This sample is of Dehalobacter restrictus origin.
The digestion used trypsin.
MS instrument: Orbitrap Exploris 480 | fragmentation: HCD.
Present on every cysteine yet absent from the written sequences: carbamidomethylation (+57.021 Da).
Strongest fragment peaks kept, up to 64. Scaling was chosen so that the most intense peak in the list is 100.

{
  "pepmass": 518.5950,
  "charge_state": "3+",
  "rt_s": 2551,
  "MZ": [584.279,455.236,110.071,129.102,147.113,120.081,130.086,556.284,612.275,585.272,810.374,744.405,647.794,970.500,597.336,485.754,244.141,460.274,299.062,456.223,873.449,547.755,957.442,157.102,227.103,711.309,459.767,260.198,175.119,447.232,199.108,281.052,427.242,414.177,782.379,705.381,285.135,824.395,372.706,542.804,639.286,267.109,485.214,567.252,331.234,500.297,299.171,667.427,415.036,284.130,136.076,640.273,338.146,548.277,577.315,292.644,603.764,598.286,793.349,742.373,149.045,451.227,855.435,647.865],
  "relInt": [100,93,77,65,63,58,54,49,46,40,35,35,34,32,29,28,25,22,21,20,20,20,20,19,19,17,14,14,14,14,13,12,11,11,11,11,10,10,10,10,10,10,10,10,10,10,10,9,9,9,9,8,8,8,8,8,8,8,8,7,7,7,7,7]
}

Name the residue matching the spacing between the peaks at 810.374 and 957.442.
Gap: 147.068 | Match: phenylalanine (F) | Residue mass: 147.068

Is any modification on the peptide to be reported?
Yes, modified as follows: deamidation on Q10.

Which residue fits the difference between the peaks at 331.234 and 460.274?
Observed 129.040, residue mass 129.043, matched to glutamine (Q) with deamidation.

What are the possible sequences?
#1 RSPNEPEFHQ[Deamidated]ALK (0.99)

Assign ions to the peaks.
584.279 b5 | 455.236 b4 | 110.071 H immonium | 129.102 y1-H2O | 147.113 y1 | 120.081 F immonium | 130.086 y1-NH3 | 556.284 a5 | 612.275 b10++ | 810.374 b7 | 744.405 y6 | 647.794 b11++ | 970.500 y8 | 597.336 y5 | 485.754 y8++ | 244.141 b2 | 460.274 y4 | 873.449 y7 | 547.755 b9++ | 957.442 b8 | 227.103 int. EP | 711.309 int. PEFHQ[Deamidated]A | 260.198 y2 | 199.108 int. EP-CO | 427.242 a4 | 414.177 int. EFH | 782.379 a7 | 285.135 int. FH | 372.706 y6++ | 639.286 b11-NH3++ | 267.109 int. HQ[Deamidated] | 485.214 int. FHQ[Deamidated]A | 567.252 b5-NH3 | 331.234 y3 | 299.171 y5++ | 284.130 b5-NH3++ | 640.273 int. PEFHQ[Deamidated] | 338.146 int. HQ[Deamidated]A | 292.644 b5++ | 603.764 b10-NH3++ | 598.286 y10-H2O++ | 793.349 b7-NH3 | 451.227 int. HQ[Deamidated]AL | 855.435 y7-H2O

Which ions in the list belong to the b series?
b2, b4, b5, b7, b8, b9, b10 and b11.